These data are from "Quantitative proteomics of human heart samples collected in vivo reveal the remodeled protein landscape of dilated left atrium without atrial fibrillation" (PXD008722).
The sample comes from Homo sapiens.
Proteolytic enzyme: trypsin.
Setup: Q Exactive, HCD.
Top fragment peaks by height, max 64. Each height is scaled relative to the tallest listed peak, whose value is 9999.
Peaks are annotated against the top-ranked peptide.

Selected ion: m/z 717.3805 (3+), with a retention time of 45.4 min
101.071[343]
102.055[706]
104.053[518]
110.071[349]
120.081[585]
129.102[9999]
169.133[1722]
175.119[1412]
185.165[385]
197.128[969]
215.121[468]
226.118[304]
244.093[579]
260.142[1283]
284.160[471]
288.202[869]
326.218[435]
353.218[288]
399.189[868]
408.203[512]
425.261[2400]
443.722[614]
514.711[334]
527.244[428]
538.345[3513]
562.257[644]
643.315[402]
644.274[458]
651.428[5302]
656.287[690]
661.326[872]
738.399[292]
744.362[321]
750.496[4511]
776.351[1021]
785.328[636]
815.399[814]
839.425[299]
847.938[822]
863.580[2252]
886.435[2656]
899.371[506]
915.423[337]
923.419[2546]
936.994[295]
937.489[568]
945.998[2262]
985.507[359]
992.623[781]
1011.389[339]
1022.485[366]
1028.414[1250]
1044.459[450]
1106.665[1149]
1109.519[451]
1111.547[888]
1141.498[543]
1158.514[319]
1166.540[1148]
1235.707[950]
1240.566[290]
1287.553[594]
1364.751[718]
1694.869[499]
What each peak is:
mz,ion
175.119,y1 +R
288.202,y2 +L
425.261,y3 +H
538.345,y4 +L
651.428,y5 +I
326.218,y5^2
750.496,y6 +V
863.580,y7 +L
992.623,y8 +E
1106.665,y9 +N
1235.707,y10 +E
1364.751,y11 +E
1694.869,y14 +SDQ
847.938,y14^2
945.998,y16^2 +PV
260.142,b2 +MK
915.423,b8
1044.459,b9 +E
1158.514,b10 +N
1287.553,b11 +E
644.274,b11^2
738.399,y12-NH3^2
839.425,y14-NH3^2
936.994,y16-H2O^2
937.489,y16-NH3^2
169.133,int PV-CO
197.128,int PV
244.093,int DQ
284.160,int PVS
399.189,int PVSD
527.244,int PVSDQ
656.287,int PVSDQE
101.071,imm. Q
102.055,imm. E
104.053,imm. M
110.071,imm. H
ID: MKPVSDQEENELVILHLR
How sure: 98%
Other contenders: none found
Chemical formula: C93H156N26O30S; Calculated monoisotopic mass: 2149.1201 Da; Error: -0.2 ppm; Matched intensity: 58%; Bonds covered: 13 of 17; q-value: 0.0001; Protein: TBC1 domain family member 4 (TBC1D4, O60343); Precursor neutral mass: 2149.120 Da; Order not fixed by the main ion series: M1-K2, P3-V4, S5-Q7
Further peaks fit a co-eluting peptide: RGTGGVDTAAVGSVFDVSNADR (3+, m/z 717.69): y5 562.257, b7 643.315, y6 661.326, b8 744.362, y7 776.351, b9 815.399, b10 886.435, y8 923.419, b11 985.507, y9 1022.485, y10 1109.519, y11 1166.540